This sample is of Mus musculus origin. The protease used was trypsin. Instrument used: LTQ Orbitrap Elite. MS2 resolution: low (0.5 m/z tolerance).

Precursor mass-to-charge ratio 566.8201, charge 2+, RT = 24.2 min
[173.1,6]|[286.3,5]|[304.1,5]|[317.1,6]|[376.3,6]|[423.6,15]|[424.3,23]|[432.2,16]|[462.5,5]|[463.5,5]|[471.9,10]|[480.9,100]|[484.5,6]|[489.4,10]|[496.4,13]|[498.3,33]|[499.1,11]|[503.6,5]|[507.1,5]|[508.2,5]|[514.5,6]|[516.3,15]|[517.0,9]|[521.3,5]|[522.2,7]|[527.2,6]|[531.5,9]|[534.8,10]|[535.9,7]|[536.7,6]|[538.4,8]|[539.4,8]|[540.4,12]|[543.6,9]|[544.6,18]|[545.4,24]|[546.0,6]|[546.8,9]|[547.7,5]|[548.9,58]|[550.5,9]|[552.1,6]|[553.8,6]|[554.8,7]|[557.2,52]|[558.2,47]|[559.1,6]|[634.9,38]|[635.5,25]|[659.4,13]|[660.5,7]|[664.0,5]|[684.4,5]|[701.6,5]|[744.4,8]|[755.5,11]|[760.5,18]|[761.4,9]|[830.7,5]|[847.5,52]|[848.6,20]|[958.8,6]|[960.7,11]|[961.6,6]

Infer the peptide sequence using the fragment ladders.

Precursor (2+) at m/z 566.8201: neutral mass 1131.626 Da.

y series (read from the C-terminus; start 19.018, water plus a proton):
y2 304.1: +285.1 = a gap, perhaps E + R, or V + W
y3 432.2: +128.1 = K/Q
y4 545.4: +113.2 = L/I
y5 659.4: +114.0 = N
y6 760.5: +101.1 = T
y7 847.5: +87.0 = S
Last y ion to MH+: 285.1 = a gap, perhaps E + R, or V + W

Beginning at a proton (1.007), read the b ions from the N-terminus:
b2 173.1: +172.1 = a gap, perhaps A + T, or D + G
b3 286.3: +113.2 = L/I

Putting the steps together: {172.1}LSTNL(K/Q){285.1}. This is not a full sequence. Each L may be isoleucine.

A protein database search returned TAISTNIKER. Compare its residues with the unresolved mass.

- TA: calculated 172.085, observed 172.1
- ER: calculated 285.144, observed 285.1
Calculated mass 1131.625 Da; observed 1131.626 Da.

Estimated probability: 0.99
Peak annotations: 480.9 y8 2+; 847.5 y7; 545.4 y4; 424.3 y7 2+; 848.6 y7 13C; 760.5 y6; 432.2 y3; 516.3 y9 2+; 659.4 y5; 761.4 y6 13C; 660.5 y5 13C; 173.1 b2; 286.3 b3; 304.1 y2; 684.4 b7-NH3